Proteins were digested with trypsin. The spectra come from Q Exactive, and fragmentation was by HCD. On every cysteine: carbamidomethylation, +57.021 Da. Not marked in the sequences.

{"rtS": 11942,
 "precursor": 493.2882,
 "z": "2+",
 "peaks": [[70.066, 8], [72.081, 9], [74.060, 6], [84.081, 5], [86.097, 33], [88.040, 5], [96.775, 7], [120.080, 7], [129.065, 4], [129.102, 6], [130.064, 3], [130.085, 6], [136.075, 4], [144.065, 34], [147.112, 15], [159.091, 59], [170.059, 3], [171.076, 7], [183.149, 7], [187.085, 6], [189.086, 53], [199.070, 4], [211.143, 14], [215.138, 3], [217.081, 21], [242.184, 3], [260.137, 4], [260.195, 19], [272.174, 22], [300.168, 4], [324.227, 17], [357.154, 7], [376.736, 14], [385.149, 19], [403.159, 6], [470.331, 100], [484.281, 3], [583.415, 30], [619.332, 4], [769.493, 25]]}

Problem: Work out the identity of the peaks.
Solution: {"147.112": "y(1)", "260.195": "y(2)", "470.331": "y(4)", "583.415": "y(5)", "769.493": "y(6)", "217.081": "b(2)", "403.159": "b(3)", "129.102": "y(1)-H2O", "130.085": "y(1)-NH3", "242.184": "y(2)-H2O", "376.736": "y(6)-NH3++", "199.070": "b(2)-H2O", "385.149": "b(3)-H2O", "88.040": "a(1)", "189.086": "a(2)", "484.281": "p-H2O++", "183.149": "internal-IP-CO", "211.143": "internal-IP", "272.174": "internal-WI-CO", "300.168": "internal-WI", "324.227": "internal-IPL", "70.066": "immonium P", "74.060": "immonium T", "84.081": "immonium K-NH3", "86.097": "immonium L/I", "159.091": "immonium W"}

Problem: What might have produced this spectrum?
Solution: DTWIPLLK
Confidence in the match: 0.99

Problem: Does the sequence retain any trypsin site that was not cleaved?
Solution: No site was missed.

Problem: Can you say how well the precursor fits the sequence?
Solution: The computed m/z is 493.2895; the error is therefore -2.6 ppm.

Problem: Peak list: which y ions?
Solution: y1, y2, y4, y5 and y6.